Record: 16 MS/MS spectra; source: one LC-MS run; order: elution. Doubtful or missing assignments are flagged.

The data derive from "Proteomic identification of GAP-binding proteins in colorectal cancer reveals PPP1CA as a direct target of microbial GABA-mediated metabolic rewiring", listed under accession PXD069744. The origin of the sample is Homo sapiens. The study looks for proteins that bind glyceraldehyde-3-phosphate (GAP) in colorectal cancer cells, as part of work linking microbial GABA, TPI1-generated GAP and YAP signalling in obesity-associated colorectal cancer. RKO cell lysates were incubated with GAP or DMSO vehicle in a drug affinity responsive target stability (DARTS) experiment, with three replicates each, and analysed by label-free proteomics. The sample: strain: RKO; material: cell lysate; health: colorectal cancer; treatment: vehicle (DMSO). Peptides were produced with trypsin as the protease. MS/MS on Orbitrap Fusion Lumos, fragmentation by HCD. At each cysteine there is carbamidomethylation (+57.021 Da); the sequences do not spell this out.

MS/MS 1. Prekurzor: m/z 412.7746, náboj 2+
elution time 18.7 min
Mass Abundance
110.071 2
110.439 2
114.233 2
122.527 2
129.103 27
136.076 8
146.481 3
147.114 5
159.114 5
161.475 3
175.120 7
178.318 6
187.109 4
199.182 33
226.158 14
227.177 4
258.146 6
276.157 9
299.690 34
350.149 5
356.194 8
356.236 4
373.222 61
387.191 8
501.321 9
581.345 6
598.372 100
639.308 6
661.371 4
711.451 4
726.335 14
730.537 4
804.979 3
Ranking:
- ILPKPTR 0.85
Mods: none | Monoisotopic mass: 823.5280 Da | Intensity explained: 69% | Observed mass: 823.535 Da
Marked peaks: 175.120 is y1 | 199.182 is a2 | 226.158 is int. PK | 227.177 is b2 | 299.690 is y5^2 | 356.194 is y3-NH3 | 356.236 is y6^2 | 373.222 is y3 | 501.321 is y4 | 581.345 is y5-NH3 | 598.372 is y5 | 711.451 is y6

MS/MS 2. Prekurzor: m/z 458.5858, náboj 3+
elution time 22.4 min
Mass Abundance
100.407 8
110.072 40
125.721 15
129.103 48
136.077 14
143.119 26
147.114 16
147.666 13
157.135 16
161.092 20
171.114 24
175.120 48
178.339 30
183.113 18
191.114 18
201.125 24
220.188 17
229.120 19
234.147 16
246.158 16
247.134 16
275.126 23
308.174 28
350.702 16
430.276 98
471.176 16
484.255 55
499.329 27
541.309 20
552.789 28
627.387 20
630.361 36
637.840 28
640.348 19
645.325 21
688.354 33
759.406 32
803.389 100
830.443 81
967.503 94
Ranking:
- VAVHHAEAEALAR 0.99
Mods: none | Monoisotopic mass: 1372.7211 Da | Intensity explained: 56% | Observed mass: 1372.736 Da
Marked peaks: 110.072 is H immonium | 143.119 is a2 | 171.114 is b2 | 175.120 is y1 | 246.158 is y2 | 247.134 is int. HH-CO | 275.126 is int. HH | 308.174 is b6^2 | 430.276 is y4 | 484.255 is y9^2 | 541.309 is y5-H2O | 552.789 is y10^2 | 630.361 is y6 | 637.840 is y12^2 | 759.406 is y7 | 830.443 is y8 | 967.503 is y9

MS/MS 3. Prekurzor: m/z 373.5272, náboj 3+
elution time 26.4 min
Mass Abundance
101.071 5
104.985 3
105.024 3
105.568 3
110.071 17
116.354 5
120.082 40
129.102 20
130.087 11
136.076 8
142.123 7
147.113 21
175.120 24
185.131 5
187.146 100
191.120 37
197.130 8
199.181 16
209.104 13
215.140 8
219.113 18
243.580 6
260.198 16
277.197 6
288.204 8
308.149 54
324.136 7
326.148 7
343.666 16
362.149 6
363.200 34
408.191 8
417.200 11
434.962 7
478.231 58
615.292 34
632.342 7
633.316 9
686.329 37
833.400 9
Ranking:
- TIAFAHDSTR 0.99
Mods: none | Monoisotopic mass: 1117.5516 Da | Intensity explained: 74% | Observed mass: 1117.560 Da
Marked peaks: 110.071 is H immonium | 120.082 is F immonium | 175.120 is y1 | 185.131 is int. IA | 187.146 is a2 | 191.120 is int. AF-CO | 197.130 is b2-H2O | 209.104 is int. AH | 215.140 is b2 | 219.113 is int. AF | 308.149 is y5^2 | 343.666 is y6^2 | 363.200 is y3 | 408.191 is y7-H2O^2 | 417.200 is y7^2 | 478.231 is y4 | 615.292 is y5 | 686.329 is y6 | 833.400 is y7

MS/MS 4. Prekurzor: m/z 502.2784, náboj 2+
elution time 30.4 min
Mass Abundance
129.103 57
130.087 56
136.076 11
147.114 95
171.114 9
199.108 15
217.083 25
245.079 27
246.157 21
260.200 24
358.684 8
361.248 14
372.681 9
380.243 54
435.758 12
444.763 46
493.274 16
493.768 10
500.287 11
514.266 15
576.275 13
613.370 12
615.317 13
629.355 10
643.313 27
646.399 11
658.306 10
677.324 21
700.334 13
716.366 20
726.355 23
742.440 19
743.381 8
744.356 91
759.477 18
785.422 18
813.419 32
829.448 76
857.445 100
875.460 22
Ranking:
- DELRETLK 0.99
Mods: none | Monoisotopic mass: 1002.5346 Da | Intensity explained: 78% | Observed mass: 1002.542 Da
Marked peaks: 129.103 is y1-H2O | 130.087 is y1-NH3 | 147.114 is y1 | 217.083 is a2 | 245.079 is b2 | 260.200 is y2 | 361.248 is y3 | 372.681 is b6^2 | 380.243 is y6^2 | 435.758 is y7-H2O^2 | 444.763 is y7^2 | 493.274 is precursor-H2O^2 | 493.768 is precursor-NH3^2 | 500.287 is int. LRET | 514.266 is b4 | 615.317 is a5 | 643.313 is b5 | 646.399 is y5 | 716.366 is a6 | 726.355 is b6-H2O | 744.356 is b6 | 759.477 is y6 | 829.448 is a7 | 857.445 is b7

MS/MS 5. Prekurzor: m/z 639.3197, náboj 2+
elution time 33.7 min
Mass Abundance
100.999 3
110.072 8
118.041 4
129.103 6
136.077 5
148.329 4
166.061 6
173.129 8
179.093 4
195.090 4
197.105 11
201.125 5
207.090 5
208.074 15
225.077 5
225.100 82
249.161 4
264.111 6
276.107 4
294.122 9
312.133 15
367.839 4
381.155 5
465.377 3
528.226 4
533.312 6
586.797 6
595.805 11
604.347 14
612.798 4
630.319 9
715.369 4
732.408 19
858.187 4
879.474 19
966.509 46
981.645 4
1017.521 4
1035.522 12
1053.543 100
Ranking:
- SHSSFQASLTGR 0.99
Mods: none | Monoisotopic mass: 1276.6160 Da | Intensity explained: 78% | Observed mass: 1276.625 Da
Marked peaks: 110.072 is H immonium | 173.129 is int. SL-CO | 197.105 is a2 | 201.125 is int. SL | 207.090 is b2-H2O | 225.100 is b2 | 294.122 is b3-H2O | 312.133 is b3 | 381.155 is b4-H2O | 528.226 is b5-H2O | 533.312 is y5 | 586.797 is y11-H2O^2 | 595.805 is y11^2 | 604.347 is y6 | 630.319 is precursor-H2O^2 | 732.408 is y7 | 879.474 is y8 | 966.509 is y9 | 1053.543 is y10

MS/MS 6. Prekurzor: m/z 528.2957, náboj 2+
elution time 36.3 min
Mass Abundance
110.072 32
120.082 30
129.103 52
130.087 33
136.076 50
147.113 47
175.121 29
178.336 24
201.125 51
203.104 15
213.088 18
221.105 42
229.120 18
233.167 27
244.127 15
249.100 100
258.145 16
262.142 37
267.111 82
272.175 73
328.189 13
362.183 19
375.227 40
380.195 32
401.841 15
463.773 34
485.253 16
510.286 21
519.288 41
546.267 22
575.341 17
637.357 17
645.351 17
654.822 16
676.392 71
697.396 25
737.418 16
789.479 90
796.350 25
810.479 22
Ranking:
- EHLTTVLDK 0.99
Mods: none | Monoisotopic mass: 1054.5659 Da | Intensity explained: 62% | Observed mass: 1054.577 Da
Marked peaks: 110.072 is H immonium | 129.103 is y1-H2O | 130.087 is y1-NH3 | 147.113 is y1 | 201.125 is int. TV | 203.104 is int. TT | 229.120 is int. LD | 244.127 is y2-H2O | 249.100 is b2-H2O | 262.142 is y2 | 267.111 is b2 | 328.189 is int. VLD | 362.183 is b3-H2O | 375.227 is y3 | 380.195 is b3 | 463.773 is y8^2 | 519.288 is precursor-H2O^2 | 575.341 is y5 | 676.392 is y6 | 789.479 is y7

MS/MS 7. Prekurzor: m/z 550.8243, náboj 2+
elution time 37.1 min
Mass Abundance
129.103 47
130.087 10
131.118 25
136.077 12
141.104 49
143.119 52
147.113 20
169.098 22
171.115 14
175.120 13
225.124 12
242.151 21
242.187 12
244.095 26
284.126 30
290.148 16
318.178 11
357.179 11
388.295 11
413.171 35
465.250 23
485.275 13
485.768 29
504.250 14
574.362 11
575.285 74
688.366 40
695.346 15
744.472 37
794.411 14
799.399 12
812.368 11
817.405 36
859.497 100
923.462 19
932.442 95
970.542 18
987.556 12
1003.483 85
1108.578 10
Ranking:
- IQDGLGELKK 0.99
Mods: none | Monoisotopic mass: 1099.6237 Da | Intensity explained: 33% | Observed mass: 1099.634 Da
Marked peaks: 129.103 is y1-H2O | 130.087 is y1-NH3 | 147.113 is y1 | 225.124 is b2-NH3 | 242.151 is b2 | 357.179 is b3 | 388.295 is y3 | 485.275 is y9-H2O^2 | 485.768 is y9-NH3^2 | 574.362 is y5 | 695.346 is b7-H2O | 744.472 is y7 | 859.497 is y8 | 970.542 is y9-NH3 | 987.556 is y9

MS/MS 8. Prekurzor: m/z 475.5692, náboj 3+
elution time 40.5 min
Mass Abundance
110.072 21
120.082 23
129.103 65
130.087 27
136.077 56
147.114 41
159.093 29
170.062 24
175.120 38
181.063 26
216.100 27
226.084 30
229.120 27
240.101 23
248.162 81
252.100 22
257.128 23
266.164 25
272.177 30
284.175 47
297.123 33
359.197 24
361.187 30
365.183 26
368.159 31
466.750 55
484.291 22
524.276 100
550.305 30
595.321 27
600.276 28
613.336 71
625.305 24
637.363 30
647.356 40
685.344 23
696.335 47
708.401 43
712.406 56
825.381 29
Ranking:
- WIGDKEATYGER 0.90
Mods: none | Monoisotopic mass: 1423.6732 Da | Intensity explained: 21% | Observed mass: 1423.686 Da
Marked peaks: 136.077 is Y immonium | 159.093 is W immonium | 175.120 is y1 | 272.177 is a2 | 361.187 is y3 | 365.183 is b6^2 | 625.305 is y5 | 696.335 is y6 | 825.381 is y7

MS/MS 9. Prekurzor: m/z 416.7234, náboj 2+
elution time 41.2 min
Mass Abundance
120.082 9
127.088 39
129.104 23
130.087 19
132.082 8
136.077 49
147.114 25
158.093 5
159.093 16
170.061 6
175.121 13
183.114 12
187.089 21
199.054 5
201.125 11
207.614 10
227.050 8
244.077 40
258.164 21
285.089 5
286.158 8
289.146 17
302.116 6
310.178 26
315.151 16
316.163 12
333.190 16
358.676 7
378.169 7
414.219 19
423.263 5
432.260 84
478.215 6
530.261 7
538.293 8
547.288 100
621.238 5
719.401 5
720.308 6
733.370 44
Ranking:
- VWDVGTR 0.99
Mods: none | Monoisotopic mass: 831.4239 Da | Intensity explained: 45% | Observed mass: 831.432 Da
Marked peaks: 158.093 is y1-NH3 | 159.093 is W immonium | 175.121 is y1 | 258.164 is a2 | 286.158 is b2 | 302.116 is int. WD | 316.163 is y3-NH3 | 333.190 is y3 | 358.676 is y6-NH3^2 | 432.260 is y4 | 530.261 is y5-NH3 | 547.288 is y5 | 733.370 is y6

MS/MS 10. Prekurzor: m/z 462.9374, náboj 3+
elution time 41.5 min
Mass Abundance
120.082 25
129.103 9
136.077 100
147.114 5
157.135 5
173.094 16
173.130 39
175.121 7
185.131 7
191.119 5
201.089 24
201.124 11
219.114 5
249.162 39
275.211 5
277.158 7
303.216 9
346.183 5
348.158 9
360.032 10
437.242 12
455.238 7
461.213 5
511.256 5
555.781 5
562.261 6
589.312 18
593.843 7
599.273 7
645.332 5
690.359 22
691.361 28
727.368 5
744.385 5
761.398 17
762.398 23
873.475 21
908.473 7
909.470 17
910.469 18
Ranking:
- SLLSLPEKEDKK 0.90
Mods: none | Monoisotopic mass: 1385.7766 Da | Intensity explained: 19% | Observed mass: 1385.790 Da
Marked peaks: 129.103 is y1-H2O | 147.114 is y1 | 173.130 is a2 | 201.124 is b2 | 275.211 is y2 | 437.242 is y7^2 | 593.843 is y10^2 | 873.475 is y7

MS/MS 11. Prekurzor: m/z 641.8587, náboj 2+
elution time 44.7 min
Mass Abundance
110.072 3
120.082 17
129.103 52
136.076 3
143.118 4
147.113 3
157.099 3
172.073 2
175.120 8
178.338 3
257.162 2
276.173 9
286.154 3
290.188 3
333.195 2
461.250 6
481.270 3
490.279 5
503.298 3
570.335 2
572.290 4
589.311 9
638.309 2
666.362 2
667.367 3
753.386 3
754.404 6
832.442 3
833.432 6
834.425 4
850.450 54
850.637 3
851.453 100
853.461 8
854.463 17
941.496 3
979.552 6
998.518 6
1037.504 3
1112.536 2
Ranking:
- VGFKPSYGAISR selected as M+1 0.90
Mods: none | Monoisotopic mass: 1280.6877 Da | Intensity explained: 69% | Observed mass: 1281.703 Da (M+1 peak)
Marked peaks: 120.082 is F immonium | 129.103 is a2 | 136.076 is Y immonium | 157.099 is b2 | 175.120 is y1 | 276.173 is a3 | 286.154 is b3-H2O | 333.195 is int. GFK | 503.298 is y5 | 666.362 is y6 | 667.367 is y6+i | 832.442 is y8-H2O | 850.450 is y8 | 851.453 is y8+i

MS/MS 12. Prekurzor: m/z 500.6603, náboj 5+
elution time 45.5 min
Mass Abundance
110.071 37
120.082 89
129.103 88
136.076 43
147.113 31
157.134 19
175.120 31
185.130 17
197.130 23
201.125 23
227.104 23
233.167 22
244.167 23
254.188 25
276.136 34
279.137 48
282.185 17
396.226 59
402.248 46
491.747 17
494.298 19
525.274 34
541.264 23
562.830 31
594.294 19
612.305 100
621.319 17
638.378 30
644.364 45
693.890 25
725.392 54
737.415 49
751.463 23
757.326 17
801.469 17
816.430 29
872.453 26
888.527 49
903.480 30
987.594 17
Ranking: unidentified
Observed mass: 2498.265 Da

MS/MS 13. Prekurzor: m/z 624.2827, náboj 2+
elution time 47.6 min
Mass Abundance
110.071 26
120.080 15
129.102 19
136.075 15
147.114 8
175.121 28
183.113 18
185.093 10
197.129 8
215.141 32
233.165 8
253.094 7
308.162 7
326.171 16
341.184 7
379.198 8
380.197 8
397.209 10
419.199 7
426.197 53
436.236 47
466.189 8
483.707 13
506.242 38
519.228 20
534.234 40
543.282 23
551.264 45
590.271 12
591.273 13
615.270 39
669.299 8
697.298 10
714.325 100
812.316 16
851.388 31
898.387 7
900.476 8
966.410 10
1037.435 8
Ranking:
- (-17.03)-QVADHYDNFR 0.99
Mods: cyclisation to pyroglutamate on the N-terminus | Monoisotopic mass: 1246.5367 Da | Intensity explained: 74% | Observed mass: 1246.551 Da
Marked peaks: 110.071 is H immonium | 120.080 is F immonium | 136.075 is Y immonium | 175.121 is y1 | 183.113 is a2 | 253.094 is int. DH | 419.199 is y3-NH3 | 426.197 is y6^2 | 436.236 is y3 | 483.707 is y7^2 | 506.242 is a5 | 519.228 is y8^2 | 534.234 is b5 | 551.264 is y4 | 615.270 is precursor-H2O^2 | 669.299 is a6 | 697.298 is b6 | 714.325 is y5 | 812.316 is b7 | 851.388 is y6 | 966.410 is y7 | 1037.435 is y8

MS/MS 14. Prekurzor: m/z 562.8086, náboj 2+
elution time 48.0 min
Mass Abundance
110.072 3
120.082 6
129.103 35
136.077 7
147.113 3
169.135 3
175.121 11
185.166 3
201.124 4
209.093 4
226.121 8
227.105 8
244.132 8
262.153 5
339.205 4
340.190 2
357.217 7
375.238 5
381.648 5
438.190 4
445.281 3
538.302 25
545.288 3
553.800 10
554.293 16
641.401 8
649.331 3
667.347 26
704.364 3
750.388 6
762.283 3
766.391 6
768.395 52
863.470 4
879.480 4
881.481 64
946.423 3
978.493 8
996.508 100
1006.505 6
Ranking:
- KDLTEYLSR 0.99
Mods: none | Monoisotopic mass: 1123.5873 Da | Intensity explained: 79% | Observed mass: 1123.603 Da
Marked peaks: 136.077 is Y immonium | 175.121 is y1 | 201.124 is int. LS | 226.121 is b2-H2O | 227.105 is b2-NH3 | 244.132 is b2 | 262.153 is y2 | 339.205 is b3-H2O | 340.190 is b3-NH3 | 357.217 is b3 | 375.238 is y3 | 538.302 is y4 | 553.800 is precursor-H2O^2 | 554.293 is precursor-NH3^2 | 649.331 is y5-H2O | 667.347 is y5 | 750.388 is y6-H2O | 768.395 is y6 | 863.470 is y7-H2O | 881.481 is y7 | 978.493 is y8-H2O | 996.508 is y8

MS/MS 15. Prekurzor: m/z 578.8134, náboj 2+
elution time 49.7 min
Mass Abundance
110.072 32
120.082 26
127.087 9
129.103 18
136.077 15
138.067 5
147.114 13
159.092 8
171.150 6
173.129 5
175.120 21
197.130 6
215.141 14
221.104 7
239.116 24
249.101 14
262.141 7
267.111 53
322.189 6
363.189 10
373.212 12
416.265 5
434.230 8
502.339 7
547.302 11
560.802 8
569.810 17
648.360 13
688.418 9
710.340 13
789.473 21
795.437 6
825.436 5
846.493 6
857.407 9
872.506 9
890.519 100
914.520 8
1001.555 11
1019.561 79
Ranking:
- HETTWTILR 0.99
Mods: none | Monoisotopic mass: 1155.6037 Da | Intensity explained: 65% | Observed mass: 1155.612 Da
Marked peaks: 110.072 is H immonium | 159.092 is W immonium | 175.120 is y1 | 197.130 is int. TI-H2O | 215.141 is int. TI | 239.116 is a2 | 249.101 is b2-H2O | 267.111 is b2 | 502.339 is y4 | 569.810 is precursor-H2O^2 | 688.418 is y5 | 789.473 is y6 | 872.506 is y7-H2O | 890.519 is y7 | 1001.555 is y8-H2O | 1019.561 is y8

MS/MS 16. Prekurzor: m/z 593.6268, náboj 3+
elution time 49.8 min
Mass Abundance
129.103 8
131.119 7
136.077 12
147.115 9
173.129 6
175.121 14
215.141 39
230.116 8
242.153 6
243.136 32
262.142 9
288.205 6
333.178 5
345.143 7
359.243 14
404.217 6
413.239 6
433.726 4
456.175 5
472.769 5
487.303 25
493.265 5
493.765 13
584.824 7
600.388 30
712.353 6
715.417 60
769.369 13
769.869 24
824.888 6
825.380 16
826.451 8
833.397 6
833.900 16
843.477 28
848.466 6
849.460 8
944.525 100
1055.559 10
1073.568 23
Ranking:
- LQDNVREDLYEAADK 0.90
Mods: none | Monoisotopic mass: 1777.8483 Da | Intensity explained: 13% | Observed mass: 1777.859 Da
Marked peaks: 129.103 is y1-H2O | 136.077 is Y immonium | 147.115 is y1 | 242.153 is b2 | 262.142 is y2 | 333.178 is y3 | 404.217 is y4 | 769.369 is y13^2 | 824.888 is y14-NH3^2 | 833.397 is y14^2
Probable second peptide in the scan: IETQDIQALR (2+, m/z 593.83): 175.121 is y1 | 243.136 is b2 | 288.205 is y2 | 359.243 is y3 | 487.303 is y4 | 600.388 is y5 | 715.417 is y6 | 843.477 is y7 | 944.525 is y8 | 1073.568 is y9